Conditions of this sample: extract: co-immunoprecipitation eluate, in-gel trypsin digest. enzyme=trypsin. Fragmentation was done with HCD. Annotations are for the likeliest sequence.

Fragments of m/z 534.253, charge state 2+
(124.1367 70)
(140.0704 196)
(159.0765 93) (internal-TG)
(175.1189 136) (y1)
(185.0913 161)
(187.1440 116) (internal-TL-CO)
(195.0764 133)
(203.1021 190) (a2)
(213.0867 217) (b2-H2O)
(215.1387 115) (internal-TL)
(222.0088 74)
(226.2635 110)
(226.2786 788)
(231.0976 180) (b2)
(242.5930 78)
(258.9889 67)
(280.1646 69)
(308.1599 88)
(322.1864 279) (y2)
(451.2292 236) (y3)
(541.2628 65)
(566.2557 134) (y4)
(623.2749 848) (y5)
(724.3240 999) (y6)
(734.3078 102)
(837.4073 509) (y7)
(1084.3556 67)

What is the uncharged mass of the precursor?
Subtract 1.00728 from the m/z and multiply the result by 2: 1066.491 Da.

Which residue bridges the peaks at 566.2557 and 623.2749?
For a gap of 57.0192, the match is glycine (G), with residue mass 57.0215.

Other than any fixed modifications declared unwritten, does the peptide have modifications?
No.

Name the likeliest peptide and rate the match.
ETLTGDEFR [99%]

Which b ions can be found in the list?
b2.